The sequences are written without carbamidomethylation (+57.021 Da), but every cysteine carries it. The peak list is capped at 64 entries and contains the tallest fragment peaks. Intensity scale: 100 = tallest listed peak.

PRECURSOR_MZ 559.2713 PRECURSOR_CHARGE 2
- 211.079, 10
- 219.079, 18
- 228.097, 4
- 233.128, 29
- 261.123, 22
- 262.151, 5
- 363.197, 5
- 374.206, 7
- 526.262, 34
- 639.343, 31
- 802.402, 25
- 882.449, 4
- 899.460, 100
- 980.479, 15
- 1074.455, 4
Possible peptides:
  M(ox)APYIYTSR (near certain)
Mods: oxidation on M1; Chemical formula: C50H76N12O15S; Intensity explained: 88%; Cleavages seen: 6 of 8; Protein: Small ribosomal subunit protein uS2 (rpsB, B1XQQ1); Position in protein: 27-35; Order not fixed by the main ion series: M1-A2, S8-R9
Assignments:
- b2, 219.079
- internal PY-CO, 233.128
- internal PY, 261.123
- y2, 262.151
- y3, 363.197
- internal PYI, 374.206
- y4, 526.262
- y5, 639.343
- y6, 802.402
- y7, 899.460

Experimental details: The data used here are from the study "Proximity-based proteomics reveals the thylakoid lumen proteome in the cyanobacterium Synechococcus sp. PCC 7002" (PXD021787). Species in the dataset: Synechococcus sp. and Picosynechococcus sp. PCC 7002. Experimental condition: strain: PCC 7002; material: cells; medium: A+ medium, 37 °C, continuous light; treatment: biotin-phenol 2.5 mM 30 min then H2O2 10 mM 1 min (APEX2 labelling); extract: streptavidin enrichment of biotinylated proteins, on-bead trypsin digest. Proteins were cut into peptides with trypsin. Recorded on Q Exactive HF-X. Multiply charged fragments may be listed at their singly charged m/z, since the data were charge-deconvoluted.